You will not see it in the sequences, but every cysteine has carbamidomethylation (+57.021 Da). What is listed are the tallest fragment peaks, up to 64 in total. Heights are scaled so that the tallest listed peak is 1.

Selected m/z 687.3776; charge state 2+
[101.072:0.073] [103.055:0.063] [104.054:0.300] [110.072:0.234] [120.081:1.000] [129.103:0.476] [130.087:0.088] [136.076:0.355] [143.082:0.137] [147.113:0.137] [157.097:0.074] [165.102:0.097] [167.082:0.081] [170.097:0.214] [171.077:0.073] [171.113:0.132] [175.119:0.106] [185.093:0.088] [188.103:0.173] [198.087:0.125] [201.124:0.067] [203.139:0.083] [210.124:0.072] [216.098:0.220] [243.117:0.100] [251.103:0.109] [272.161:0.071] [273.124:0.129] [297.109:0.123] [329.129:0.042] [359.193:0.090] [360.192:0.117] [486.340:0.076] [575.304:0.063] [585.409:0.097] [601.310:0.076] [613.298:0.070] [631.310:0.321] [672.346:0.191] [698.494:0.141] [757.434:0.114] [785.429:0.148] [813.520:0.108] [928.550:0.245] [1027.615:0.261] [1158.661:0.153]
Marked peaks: {"immonium M": 104.054, "y1": 175.119, "a2": 188.103, "b2-H2O": 198.087, "b2": 216.098, "b3-H2O": 329.129, "y4": 486.340, "y5": 585.409, "y6": 698.494, "y7": 813.520, "y8": 928.550, "y9": 1027.615, "y10": 1158.661}
Matches:
1. NTMVDDLVVLVR [very strong]
Mods: none
Elemental formula: C59H104N16O19S
Theoretical neutral mass: 1372.7384 Da
Intensity explained: 28%
Backbone bonds with an ion: 8 of 11
Protein's organism: Equus caballus
Measured neutral mass: 1372.741 Da
Order not fixed by the main ion series: N1-T2, V9-V11

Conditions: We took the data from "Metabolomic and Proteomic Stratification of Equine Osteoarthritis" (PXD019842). Sampled organism(s): Equus caballus. Sample details: material: synovial fluid; extract: ProteoMiner depleted. Digestion: trypsin. Data were collected on Q Exactive.